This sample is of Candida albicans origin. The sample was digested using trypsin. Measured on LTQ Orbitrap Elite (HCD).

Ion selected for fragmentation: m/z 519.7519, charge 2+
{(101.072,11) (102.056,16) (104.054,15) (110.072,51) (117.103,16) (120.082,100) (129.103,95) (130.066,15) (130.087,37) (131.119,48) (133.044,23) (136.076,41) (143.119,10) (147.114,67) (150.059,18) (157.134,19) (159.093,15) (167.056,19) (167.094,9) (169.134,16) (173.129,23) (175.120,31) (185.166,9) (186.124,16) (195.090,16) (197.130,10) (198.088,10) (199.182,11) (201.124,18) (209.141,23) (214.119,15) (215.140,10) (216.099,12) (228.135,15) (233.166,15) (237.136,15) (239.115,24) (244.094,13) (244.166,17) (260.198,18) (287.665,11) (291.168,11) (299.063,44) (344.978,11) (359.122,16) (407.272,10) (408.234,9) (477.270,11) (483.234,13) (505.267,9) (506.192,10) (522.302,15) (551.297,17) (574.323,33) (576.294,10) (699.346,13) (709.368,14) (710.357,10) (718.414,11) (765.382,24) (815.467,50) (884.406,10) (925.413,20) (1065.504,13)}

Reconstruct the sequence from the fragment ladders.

Precursor m/z = 519.7519, charge = 2+, neutral mass = 1037.489 Da.

Start at 19.018 (water plus a proton) and follow the y series from the C-terminus:
y1 147.114: +128.096 = K
y2 260.198: +113.084 = L/I
y3 407.272: +147.074 = F
y ion 765.382: +358.110 = an unassigned stretch
y ion 925.413: +160.031 = C(+57.02)
From the final y ion to the whole peptide (MH+): 113.08 = L/I

From these steps alone: LC(+57.02){358.110}FLK. L is written for L/I.

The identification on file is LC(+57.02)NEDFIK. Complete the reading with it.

The gap of 358.110 is NED, calculated 358.112.
The whole peptide comes to 1037.485 Da, against 1037.489 measured.

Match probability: 99%
Assignments: 147.11 is y1 | 260.20 is y2 | 407.27 is y3 | 765.38 is y6 | 925.41 is y7 | 129.10 is y1-H2O | 130.09 is y1-NH3 | 505.27 is y4-NH3 | 359.12 is internal-NED | 506.19 is internal-NEDF | 102.06 is Imm-E | 120.08 is Imm-F | 133.04 is Imm-C(cam)
Further peaks fit a co-eluting peptide: DRPNWGTGVPSSGVK/3 at m/z 519.60, with 477.27 is y5 | 483.23 is b4 | 574.32 is y6 | 884.41 is b8